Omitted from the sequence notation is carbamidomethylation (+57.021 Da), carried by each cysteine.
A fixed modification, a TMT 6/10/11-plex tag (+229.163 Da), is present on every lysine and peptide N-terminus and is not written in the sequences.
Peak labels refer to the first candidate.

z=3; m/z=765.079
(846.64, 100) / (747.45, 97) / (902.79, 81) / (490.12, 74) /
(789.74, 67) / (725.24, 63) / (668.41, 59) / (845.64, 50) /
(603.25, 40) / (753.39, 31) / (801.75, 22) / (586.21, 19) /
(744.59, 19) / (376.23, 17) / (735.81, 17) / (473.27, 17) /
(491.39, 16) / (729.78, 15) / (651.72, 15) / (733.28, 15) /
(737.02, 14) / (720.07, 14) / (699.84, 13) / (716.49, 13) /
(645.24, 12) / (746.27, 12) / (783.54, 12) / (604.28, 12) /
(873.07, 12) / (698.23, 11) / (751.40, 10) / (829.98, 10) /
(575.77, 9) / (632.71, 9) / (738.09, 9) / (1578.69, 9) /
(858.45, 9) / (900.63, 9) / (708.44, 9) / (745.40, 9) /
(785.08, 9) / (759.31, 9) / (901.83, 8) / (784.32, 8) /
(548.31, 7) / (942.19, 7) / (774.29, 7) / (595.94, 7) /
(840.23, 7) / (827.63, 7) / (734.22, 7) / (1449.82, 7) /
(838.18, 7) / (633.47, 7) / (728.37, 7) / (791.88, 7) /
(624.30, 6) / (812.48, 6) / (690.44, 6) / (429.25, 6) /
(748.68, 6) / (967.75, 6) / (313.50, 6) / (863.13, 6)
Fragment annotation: none
Hits: unidentified
Measured neutral mass: 2292.215 Da

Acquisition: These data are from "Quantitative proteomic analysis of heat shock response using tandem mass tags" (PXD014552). Origin (species): Saccharomyces cerevisiae. Fragment tolerance: 0.5 m/z.